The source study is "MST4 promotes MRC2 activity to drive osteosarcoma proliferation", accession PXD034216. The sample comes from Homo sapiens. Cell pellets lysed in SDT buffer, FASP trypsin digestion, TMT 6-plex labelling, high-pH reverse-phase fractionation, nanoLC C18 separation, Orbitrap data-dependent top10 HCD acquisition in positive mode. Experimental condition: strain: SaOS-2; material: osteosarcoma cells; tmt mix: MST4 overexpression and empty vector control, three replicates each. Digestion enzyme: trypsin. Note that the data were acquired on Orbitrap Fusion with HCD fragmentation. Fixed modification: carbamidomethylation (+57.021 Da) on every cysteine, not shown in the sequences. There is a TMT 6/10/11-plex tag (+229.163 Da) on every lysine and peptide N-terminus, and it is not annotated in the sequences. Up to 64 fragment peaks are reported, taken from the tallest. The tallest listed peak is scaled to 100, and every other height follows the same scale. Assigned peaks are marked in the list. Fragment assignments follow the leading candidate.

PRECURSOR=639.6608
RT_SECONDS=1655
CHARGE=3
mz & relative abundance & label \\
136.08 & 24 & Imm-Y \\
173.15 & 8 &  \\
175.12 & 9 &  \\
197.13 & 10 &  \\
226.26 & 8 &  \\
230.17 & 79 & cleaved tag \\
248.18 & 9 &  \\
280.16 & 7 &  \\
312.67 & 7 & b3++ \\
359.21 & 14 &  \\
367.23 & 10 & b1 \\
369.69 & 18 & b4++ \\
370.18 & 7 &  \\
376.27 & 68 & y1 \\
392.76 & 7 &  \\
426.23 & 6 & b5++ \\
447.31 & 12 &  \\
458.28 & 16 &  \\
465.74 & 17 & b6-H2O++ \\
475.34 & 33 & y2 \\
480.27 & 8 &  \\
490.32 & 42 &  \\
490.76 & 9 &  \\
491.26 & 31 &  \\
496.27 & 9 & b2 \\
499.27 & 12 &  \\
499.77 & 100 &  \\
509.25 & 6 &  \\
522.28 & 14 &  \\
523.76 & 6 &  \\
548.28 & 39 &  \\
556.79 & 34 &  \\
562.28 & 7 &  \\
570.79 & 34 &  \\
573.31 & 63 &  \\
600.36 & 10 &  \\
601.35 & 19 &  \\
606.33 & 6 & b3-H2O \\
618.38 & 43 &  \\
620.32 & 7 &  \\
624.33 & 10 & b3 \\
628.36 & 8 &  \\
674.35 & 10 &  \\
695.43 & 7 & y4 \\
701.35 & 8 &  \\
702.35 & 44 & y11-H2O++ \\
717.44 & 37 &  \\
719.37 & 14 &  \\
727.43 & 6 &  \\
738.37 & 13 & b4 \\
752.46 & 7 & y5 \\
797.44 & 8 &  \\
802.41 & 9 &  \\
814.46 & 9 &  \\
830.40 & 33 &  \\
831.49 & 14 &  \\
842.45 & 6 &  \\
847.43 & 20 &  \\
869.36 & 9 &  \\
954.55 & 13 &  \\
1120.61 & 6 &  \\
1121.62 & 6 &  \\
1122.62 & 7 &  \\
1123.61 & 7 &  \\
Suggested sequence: HEQNID[Dehydrated]CGGGYVK, probability 0.85
Modified residues: dehydration on D6
Share of listed intensity explained: 30%
Backbone bonds with an ion: 9 of 12
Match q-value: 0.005
Source protein: Calreticulin (CALR, P27797)
Protein positions: 99-111
Neutral mass: 1915.961 Da